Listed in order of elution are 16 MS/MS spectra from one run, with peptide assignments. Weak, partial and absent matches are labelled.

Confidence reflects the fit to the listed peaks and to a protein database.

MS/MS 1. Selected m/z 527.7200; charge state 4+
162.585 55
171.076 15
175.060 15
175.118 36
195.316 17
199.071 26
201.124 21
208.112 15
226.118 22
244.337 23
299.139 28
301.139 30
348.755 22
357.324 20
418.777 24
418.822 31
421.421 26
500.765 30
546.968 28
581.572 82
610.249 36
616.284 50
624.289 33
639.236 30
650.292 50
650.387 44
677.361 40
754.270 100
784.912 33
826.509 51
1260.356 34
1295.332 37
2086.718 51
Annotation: none made
First choice: unassigned

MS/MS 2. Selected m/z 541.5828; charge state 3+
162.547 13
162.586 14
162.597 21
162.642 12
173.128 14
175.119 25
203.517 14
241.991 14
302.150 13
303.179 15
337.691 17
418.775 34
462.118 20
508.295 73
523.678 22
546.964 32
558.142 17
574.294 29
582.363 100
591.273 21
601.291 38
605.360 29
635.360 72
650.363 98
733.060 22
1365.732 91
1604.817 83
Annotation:
- 175.12: y1
- 508.30: y4
- 605.36: y5
- 303.18: y5(2+)
- 601.29: b5
- 337.69: y6-98(2+)
First choice: RLESDSYS[+79.9663]PPHVR
Estimated probability: 75%
Competing matches: other 25%

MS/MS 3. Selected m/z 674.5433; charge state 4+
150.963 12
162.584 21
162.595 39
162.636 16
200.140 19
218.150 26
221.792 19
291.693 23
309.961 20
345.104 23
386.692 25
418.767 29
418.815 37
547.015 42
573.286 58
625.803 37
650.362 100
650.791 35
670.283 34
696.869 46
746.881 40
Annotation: none made
First choice: unidentified

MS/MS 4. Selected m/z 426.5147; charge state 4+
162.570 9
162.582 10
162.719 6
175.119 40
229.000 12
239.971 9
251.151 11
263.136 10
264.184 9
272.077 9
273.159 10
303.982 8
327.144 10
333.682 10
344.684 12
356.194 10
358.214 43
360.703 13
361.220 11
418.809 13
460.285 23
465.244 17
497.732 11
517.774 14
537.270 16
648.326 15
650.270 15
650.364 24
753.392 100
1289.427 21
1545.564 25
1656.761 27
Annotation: none made
First choice: unassigned

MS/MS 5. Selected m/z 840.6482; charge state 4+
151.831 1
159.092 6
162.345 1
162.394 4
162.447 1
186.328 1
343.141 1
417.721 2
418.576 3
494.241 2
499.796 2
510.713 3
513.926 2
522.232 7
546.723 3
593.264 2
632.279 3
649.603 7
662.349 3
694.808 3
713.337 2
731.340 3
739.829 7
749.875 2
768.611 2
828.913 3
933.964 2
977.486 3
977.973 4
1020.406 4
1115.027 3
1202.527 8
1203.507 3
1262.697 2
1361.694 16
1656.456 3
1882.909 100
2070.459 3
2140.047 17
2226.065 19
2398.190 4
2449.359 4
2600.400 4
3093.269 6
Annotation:
- 662.35: y6
- 417.72: y8(2+)
- 1361.69: y13
- 749.88: y14(2+)
- 828.91: y16(2+)
- 1882.91: y18
- 977.49: y19(2+)
- 2140.05: y20
- 632.28: b5
- 731.34: b6
- 1020.41: b8
- 510.71: b8(2+)
- 713.34: b6-18
- 1202.53: b10-18
- 694.81: b11-18(2+)
- 522.23: int PESAH
- 159.09: imm(W)
First choice: EHEHVVEC[+57.0215]ISWAPESAHPTISEATGSENKK
Estimated probability: 90%
Competing matches: -
Order taken from the database: E1-V5, E7-C8, I9-S10, P13-E14, S15-A16, P18-E22, A23-T24, G25-K30

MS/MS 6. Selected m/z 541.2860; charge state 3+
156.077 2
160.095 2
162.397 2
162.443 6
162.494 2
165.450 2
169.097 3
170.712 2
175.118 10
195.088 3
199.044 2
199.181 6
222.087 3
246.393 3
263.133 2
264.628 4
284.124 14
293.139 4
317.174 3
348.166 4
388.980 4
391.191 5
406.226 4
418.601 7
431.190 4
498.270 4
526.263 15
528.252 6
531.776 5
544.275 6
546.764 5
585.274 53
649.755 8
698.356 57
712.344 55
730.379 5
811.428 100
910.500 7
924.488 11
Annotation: none made
First choice: no reliable match

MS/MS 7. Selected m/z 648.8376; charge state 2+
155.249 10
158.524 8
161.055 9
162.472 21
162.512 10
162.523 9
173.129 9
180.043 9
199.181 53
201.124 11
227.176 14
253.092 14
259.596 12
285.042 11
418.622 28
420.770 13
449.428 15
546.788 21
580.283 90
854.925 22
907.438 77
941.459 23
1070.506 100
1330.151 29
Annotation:
- 580.28: y5
- 907.44: y8
- 1070.51: y9
- 227.18: b2
- 199.18: a2
First choice: LLYNNVSNFGR
Estimated probability: 80%
Competing matches: other 20%

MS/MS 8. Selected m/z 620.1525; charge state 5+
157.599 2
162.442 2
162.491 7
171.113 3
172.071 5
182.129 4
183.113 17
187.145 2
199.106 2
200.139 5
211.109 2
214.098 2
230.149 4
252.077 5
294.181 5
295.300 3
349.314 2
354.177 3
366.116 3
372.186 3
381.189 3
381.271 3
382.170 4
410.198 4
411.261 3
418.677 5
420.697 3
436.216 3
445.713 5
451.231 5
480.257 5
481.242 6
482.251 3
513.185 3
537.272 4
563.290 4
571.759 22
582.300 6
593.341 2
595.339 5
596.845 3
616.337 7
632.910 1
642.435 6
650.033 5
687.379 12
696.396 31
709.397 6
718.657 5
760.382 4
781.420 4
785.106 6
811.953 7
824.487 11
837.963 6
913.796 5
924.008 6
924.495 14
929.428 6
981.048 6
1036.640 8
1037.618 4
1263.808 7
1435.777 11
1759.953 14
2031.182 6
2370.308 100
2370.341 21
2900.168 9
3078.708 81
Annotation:
- 294.18: y2
- 482.25: y4
- 595.34: y5
- 696.40: y6
- 824.49: y7
- 1036.64: y9
- 1263.81: y11
- 811.95: y14(2+)
- 1759.95: y15
- 924.01: y16(2+)
- 616.34: y16(3+)
- 2370.34: y21
- 211.11: b2-17
- 381.19: b4-18
- 382.17: b4-17
- 480.26: b5-18
- 481.24: b5-17
- 582.30: b6-17
- 709.40: b7-18
- 200.14: a2
- 372.19: int GNVT
- 411.26: int PTIV
First choice: QVGNVTKPTIVISHEDDKVVIKTLSTFK
Estimated probability: 90%
Competing matches: -
Order taken from the database: Q1-K7, P8-I12, E15-D17, K18-V19, V20-I21, S25-T26, F27-K28

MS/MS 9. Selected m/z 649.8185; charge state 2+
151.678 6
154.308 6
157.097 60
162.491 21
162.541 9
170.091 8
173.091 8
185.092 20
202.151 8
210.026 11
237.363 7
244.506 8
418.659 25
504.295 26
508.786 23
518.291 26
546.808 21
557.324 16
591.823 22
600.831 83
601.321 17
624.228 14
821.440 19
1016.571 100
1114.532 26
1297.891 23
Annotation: none made
First choice: no reliable match

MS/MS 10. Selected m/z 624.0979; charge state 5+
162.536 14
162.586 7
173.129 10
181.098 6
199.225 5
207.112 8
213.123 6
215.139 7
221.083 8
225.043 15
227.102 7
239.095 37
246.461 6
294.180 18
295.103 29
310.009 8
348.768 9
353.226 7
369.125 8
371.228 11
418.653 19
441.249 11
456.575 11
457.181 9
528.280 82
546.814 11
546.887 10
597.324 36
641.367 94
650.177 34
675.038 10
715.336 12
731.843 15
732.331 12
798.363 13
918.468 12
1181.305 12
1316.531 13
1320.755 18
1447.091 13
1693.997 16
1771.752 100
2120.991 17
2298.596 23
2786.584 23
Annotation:
- 294.18: y2
- 441.25: y3
- 528.28: y4
- 641.37: y5
- 371.23: b3
- 597.32: b5
- 798.36: y14-17(2+)
First choice: KIEPELQDDAEVHSHDC[+57.0215]STNGLISFFK
Estimated probability: 60%
Competing matches: other 40%

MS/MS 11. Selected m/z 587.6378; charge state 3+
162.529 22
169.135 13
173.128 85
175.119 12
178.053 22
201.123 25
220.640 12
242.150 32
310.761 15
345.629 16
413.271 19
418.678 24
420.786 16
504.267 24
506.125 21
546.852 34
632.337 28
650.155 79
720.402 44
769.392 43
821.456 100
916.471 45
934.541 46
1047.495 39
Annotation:
- 175.12: y1
- 632.34: y5
- 769.39: y6
- 916.47: y7
- 1047.50: y8
- 201.12: b2
- 173.13: a2
First choice: TVITGIEMFHQSLER
Estimated probability: 90%
Competing matches: -
Order taken from the database: T1-V2, I3-E7, Q11-E14

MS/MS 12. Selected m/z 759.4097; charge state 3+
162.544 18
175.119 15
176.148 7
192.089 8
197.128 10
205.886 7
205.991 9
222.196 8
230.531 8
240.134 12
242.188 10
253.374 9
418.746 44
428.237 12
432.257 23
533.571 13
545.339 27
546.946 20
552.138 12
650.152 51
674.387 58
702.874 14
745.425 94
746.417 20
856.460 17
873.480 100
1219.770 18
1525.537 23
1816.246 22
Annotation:
- 175.12: y1
- 432.26: y4
- 545.34: y5
- 674.39: y6
- 745.43: y7
- 873.48: y8
- 242.19: b2
- 856.46: y8-17
- 428.24: y8-18(2+)
First choice: IKELQKEYEEIQAELSGLR
Estimated probability: 90%
Competing matches: -
Order taken from the database: I1-K2, E3-I11, S16-L18

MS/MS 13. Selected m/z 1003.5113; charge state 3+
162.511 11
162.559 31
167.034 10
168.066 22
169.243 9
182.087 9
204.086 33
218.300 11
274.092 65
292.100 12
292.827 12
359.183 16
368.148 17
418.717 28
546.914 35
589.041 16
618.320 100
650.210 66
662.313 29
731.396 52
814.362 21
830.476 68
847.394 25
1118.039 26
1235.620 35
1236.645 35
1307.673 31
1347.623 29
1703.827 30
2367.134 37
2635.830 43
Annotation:
- 618.32: y5
- 731.40: y6
- 830.48: y7
- 1235.62: y10
- 359.18: b6(2+)
- 1347.62: b11
- 1307.67: y22-18(2+)
First choice: [-17.0265]-QKHPDKEMEQLIELANYQVLSQQQK
Estimated probability: 90%
Competing matches: -
Order taken from the database: Q1-K6, E7-L11, I12-A15, N16-Q18, S21-K25

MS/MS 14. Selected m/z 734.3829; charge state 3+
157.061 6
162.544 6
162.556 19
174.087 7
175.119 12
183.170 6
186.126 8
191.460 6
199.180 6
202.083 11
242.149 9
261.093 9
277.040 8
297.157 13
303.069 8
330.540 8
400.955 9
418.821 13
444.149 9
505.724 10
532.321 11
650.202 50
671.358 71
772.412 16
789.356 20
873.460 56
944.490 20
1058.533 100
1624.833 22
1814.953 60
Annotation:
- 175.12: y1
- 671.36: y5
- 772.41: y6
- 873.46: y7
- 944.49: y8
- 1058.53: y9
- 202.08: b2
- 297.16: b3-18
- 174.09: a2
- 242.15: int LQ
- 261.09: int ME
First choice: NSLQLLMETLNATTPHYVR
Estimated probability: 90%
Competing matches: -
Order taken from the database: N1-S2, L3-L10, P15-V18

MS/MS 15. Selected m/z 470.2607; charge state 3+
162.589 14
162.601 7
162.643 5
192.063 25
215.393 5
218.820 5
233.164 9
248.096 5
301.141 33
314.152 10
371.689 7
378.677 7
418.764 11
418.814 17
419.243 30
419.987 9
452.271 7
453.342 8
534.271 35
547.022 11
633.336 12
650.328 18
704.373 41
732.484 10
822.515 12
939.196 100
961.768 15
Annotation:
- 419.24: y3
- 534.27: y4
- 633.34: y5
- 704.37: y6
- 233.16: a2
First choice: FLPSFLAVDLMR
Estimated probability: 90%
Competing matches: -
Order taken from the database: F1-L6, L10-R12

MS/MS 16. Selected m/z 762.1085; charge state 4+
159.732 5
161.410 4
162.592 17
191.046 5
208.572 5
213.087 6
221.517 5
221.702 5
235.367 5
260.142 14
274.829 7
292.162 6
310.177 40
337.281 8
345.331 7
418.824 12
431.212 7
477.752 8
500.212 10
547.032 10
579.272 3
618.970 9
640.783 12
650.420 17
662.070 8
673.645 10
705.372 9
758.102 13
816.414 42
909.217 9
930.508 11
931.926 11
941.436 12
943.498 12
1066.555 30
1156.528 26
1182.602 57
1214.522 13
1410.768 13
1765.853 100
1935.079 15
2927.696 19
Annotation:
- 310.18: y2
- 816.41: y6
- 1066.56: y8
- 1765.85: y14
- 260.14: b2
- 640.78: b10(2+)
- 931.93: y15-18(2+)
- 477.75: b8-98(2+)
- 1182.60: b10-98
- 941.44: b16-98(2+)
- 213.09: int DP
First choice: KMS[+79.9663]LLFDHLDPC[+57.0215]ELAEHLTYLEYK
Estimated probability: 90%
Competing matches: -
Order taken from the database: K1-M2, S3-D10, P11-E16, H17-L18, T19-E22, Y23-K24

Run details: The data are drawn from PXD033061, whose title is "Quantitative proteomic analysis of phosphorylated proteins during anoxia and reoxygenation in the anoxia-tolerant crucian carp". This one is from Carassius carassius. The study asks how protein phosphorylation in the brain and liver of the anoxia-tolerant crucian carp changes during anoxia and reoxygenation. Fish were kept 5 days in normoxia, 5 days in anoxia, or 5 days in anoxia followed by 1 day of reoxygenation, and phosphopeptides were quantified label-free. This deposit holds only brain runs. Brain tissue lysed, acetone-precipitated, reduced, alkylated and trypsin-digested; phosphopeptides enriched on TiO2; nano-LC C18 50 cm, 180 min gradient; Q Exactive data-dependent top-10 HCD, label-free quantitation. Conditions of this sample: material: brain; extract: phosphopeptides (TiO2 enrichment). Proteolysis: trypsin. Instrument | Q Exactive.